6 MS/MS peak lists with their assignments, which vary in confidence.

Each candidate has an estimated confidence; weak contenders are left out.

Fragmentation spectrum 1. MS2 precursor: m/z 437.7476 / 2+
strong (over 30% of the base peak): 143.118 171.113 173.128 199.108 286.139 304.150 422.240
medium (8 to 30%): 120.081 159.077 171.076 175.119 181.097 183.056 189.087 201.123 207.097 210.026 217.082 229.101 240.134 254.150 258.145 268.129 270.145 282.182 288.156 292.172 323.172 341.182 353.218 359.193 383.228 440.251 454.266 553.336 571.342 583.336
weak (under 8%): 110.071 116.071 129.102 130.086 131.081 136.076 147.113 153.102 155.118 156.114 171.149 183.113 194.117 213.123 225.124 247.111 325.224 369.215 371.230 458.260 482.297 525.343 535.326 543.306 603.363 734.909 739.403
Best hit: VASISLPTS [99%]
Calculated mass: 873.4807 Da
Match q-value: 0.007
Precursor neutral mass: 873.481 Da
Assigned peaks:
b2 171.113
a2 143.118
y3 304.150
y3-H2O 286.139
internal-PT 199.108
internal-SI-CO 173.128
internal-SI 201.123
internal-SIS-H2O 270.145
y2 207.097
internal-SIS 288.156
b4-H2O 353.218
b6-H2O 553.336
b3-H2O 240.134
internal-PT-H2O 181.097
b3 258.145
b5-H2O 440.251
y2-H2O 189.087
internal-ASIS 359.193
internal-AS 159.077
b6 571.342
b4 371.230
b5 458.260
b2-H2O 153.102
internal-SI-H2O 183.113
internal-AS-CO 131.081

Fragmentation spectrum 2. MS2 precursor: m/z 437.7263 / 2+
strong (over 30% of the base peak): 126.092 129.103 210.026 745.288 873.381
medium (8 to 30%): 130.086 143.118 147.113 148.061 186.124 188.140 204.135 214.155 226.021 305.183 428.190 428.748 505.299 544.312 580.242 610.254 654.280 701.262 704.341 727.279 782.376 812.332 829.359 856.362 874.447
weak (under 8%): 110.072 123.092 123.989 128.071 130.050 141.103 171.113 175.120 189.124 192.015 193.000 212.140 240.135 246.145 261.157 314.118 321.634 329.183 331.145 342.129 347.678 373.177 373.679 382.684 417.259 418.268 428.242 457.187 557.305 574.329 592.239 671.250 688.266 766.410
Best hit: GP(ox)VGP(ox)P(ox)FR [30%] / M(ox)AVSHSVK [20%]
Different peptides fit this precursor.
Precursor neutral mass: 873.438 Da
Assigned peaks for the first candidate:
prec 874.447
y1 175.120

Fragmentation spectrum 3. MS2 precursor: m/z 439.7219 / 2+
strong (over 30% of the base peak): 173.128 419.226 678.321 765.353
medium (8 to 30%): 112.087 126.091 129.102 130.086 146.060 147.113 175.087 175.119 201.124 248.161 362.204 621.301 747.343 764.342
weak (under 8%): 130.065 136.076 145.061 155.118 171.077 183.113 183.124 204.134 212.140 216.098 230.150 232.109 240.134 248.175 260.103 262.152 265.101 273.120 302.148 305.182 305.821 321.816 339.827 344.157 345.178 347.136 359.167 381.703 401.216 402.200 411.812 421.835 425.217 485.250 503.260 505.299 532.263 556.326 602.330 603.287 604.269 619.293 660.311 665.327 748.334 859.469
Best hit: LSSGGGGGGTK isolated at M+1 [90%]
Calculated mass: 876.4301 Da
Precursor neutral mass: 877.429 Da (M+1 peak)
Assigned peaks:
y5 419.226
a2 173.128
y1-H2O 129.102
y1 147.113
b2 201.124
y1-NH3 130.086
y2 248.161
y4 362.204
y3 305.182
b5 402.200
y2-H2O 230.150
b4 345.178
b2-H2O 183.113
internal-GGGT 273.120
y5-H2O 401.216
internal-GGT 216.098

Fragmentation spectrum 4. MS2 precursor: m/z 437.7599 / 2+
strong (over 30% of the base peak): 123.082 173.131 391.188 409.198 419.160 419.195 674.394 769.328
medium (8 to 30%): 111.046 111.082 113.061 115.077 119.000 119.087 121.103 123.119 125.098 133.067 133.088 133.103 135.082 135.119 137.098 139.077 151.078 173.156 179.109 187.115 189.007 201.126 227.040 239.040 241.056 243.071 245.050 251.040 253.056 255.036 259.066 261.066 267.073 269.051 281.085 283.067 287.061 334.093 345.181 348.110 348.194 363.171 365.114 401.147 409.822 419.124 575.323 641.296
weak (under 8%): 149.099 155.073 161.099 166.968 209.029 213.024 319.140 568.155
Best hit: unknown
Precursor neutral mass: 873.505 Da

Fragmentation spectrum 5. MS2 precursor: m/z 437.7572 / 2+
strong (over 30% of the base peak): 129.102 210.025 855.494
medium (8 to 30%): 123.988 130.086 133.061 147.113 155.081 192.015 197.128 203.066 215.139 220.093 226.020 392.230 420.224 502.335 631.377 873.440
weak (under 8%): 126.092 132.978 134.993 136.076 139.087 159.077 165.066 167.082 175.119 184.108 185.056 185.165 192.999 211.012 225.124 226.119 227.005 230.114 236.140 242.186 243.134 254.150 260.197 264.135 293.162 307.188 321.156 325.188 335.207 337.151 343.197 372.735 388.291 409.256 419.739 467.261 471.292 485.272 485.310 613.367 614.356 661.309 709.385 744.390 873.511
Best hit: ELENKLK isolated at M+1 [99%]
Calculated mass: 872.4967 Da
Precursor neutral mass: 873.500 Da (M+1 peak)
Assigned peaks:
y1-H2O 129.102
a2 215.139
y5 631.377
y1 147.113
y1-NH3 130.086
y4 502.335
y5-H2O 613.367
b2-H2O 225.124
y2 260.197
y3 388.291
prec 873.511
y6++ 372.735
y5-H2O++ 307.188
y2-H2O 242.186
b2 243.134
b6-H2O 709.385
y5-NH3 614.356
y4-NH3 485.310

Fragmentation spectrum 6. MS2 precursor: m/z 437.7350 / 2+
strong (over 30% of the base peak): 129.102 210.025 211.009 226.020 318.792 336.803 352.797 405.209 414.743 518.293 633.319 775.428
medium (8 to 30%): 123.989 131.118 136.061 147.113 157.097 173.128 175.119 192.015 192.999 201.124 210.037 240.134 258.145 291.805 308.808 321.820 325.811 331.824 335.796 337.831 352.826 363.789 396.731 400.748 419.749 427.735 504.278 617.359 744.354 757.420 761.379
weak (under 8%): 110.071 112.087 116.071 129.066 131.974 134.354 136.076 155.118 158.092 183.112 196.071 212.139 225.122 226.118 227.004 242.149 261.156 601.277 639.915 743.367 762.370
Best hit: IQEDKNK [90%]
Calculated mass: 873.4556 Da
Precursor neutral mass: 873.455 Da
Assigned peaks:
y5 633.319
y1-H2O 129.102
y6 761.379
y6-NH3 744.354
y1 147.113
y4 504.278
y2 261.156
y6 isotope 762.370
b2-NH3 225.122
y6-H2O 743.367
b2 242.149

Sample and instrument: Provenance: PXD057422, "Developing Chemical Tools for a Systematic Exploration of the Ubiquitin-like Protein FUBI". Sample organism: Homo sapiens. Protease for the digest: trypsin. For these measurements the instrument was Orbitrap Exploris 480. Note that fragments of known charge are reported as if singly charged.